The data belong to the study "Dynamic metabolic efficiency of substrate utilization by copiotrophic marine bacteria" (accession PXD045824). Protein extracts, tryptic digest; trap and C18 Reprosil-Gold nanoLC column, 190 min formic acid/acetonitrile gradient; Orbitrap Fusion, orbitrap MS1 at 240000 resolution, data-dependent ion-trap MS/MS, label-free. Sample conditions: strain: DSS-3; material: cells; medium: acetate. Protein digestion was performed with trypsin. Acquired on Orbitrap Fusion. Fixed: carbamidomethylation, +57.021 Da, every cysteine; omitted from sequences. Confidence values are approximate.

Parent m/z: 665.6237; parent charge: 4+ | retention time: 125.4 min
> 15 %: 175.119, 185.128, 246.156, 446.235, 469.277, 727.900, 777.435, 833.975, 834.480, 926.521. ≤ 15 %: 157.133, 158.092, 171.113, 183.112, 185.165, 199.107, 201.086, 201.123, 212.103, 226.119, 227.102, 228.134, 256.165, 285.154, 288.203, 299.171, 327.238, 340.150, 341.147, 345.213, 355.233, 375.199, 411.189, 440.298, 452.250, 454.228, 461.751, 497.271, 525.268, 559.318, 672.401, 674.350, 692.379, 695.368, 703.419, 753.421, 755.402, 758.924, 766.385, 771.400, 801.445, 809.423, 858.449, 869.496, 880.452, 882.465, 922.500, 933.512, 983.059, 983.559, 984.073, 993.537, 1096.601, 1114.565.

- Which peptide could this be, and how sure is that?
  IAAVNPELNAIVALRPTDELLAEAR
Certainty: 0.99
Close rivals: n/a

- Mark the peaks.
  y1 (175.12) | y2 (246.16) | y3 (375.20) | y4 (446.24) | y5 (559.32) | y6 (672.40) | y7 (801.45) | y10 (1114.57) | y12^2 (692.38) | y13^2 (727.90) | y14^2 (777.44) | y15^2 (833.98) | y16^2 (869.50) | y17^2 (926.52) | y18^2 (983.06) | b2 (185.13) | b3 (256.17) | b4 (355.23) | b5 (469.28) | b7 (695.37) | b9 (922.50) | b10 (993.54) | y1-NH3 (158.09) | b5-NH3 (452.25) | a2 (157.13) | a4 (327.24) | internal AV (171.11) | internal PT (199.11) | internal AE (201.09) | internal NP (212.10) | internal PE (227.10) | internal LN (228.13) | internal AVN (285.15) | internal LNA (299.17) | internal NPE (341.15) | internal VALR (440.30) | internal NPEL (454.23) | internal PELNA (525.27) | y15^2 M+1 (834.48) | y18^2 M+1 (983.56)

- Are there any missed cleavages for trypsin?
  No missed sites.